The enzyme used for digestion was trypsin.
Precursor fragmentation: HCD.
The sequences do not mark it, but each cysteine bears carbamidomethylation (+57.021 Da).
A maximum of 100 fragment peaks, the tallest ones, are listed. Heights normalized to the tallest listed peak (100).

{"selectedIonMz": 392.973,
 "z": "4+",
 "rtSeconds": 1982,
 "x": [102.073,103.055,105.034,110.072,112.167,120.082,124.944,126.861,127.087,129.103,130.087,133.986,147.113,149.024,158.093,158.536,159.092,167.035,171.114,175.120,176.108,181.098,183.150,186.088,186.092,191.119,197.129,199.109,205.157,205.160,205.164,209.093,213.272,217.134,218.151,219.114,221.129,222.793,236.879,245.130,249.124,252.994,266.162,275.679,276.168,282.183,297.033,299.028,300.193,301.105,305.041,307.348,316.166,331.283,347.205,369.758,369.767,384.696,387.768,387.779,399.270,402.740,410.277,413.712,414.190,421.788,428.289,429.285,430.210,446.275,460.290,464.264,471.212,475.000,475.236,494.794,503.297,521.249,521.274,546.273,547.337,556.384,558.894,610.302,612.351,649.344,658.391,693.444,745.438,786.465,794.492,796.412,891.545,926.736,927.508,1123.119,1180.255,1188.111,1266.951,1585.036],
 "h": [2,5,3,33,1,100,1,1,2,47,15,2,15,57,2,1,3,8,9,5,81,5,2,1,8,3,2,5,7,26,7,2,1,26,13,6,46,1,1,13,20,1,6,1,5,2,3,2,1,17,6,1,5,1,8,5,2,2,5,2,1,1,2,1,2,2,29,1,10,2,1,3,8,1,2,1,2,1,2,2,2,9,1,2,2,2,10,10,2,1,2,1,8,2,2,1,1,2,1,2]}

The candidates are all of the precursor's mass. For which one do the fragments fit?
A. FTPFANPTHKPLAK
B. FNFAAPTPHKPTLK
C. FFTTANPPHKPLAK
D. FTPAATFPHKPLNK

Choose A, FTPFANPTHKPLAK.

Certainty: very strong, 99%
What each peak is: 147.113 y1, 218.151 y2, 428.289 y4, 556.384 y5, 693.444 y6, 794.492 y7, 891.545 y8, 446.275 y8++, 503.297 y9++, 612.351 y11++, 249.124 b2, 129.103 y1-H2O, 130.087 y1-NH3, 410.277 y4-H2O, 475.236 b4-H2O, 546.273 b5-H2O, 221.129 a2, 282.183 internal-PLA, 316.166 internal-PFA, 430.210 internal-PFAN, 464.264 internal-PTHK, 110.072 immonium H, 120.082 immonium F